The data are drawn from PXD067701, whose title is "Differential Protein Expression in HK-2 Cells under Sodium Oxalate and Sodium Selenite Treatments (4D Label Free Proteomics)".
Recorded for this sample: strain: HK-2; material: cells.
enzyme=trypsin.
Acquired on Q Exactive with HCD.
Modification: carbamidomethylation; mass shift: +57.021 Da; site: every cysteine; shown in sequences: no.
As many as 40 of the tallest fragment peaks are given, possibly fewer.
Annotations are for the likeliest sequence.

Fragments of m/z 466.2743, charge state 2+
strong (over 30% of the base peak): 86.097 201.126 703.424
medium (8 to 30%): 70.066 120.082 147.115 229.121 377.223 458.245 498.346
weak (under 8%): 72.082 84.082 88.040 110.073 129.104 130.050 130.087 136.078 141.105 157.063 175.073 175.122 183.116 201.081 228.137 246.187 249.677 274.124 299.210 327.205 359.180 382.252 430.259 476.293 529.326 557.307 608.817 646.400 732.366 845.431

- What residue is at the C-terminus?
  Lysine, i.e. K.

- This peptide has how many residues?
  Residues: 9.

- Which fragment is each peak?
  147.115 (y1 +K); 246.187 (y2 +V); 377.223 (y3 +M); 476.293 (y4 +V); 646.400 (y6 +GL); 703.424 (y7 +G); 229.121 (b2 +DL); 129.104 (y1-H2O); 130.087 (y1-NH3); 88.040 (a1); 201.126 (a2); 228.137 (internal-LGG); 327.205 (internal-GGLV); 72.082 (immonium V); 84.082 (immonium K-NH3); 86.097 (immonium L/I)

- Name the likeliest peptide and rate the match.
  1. DLGGLVMVK, probability 0.99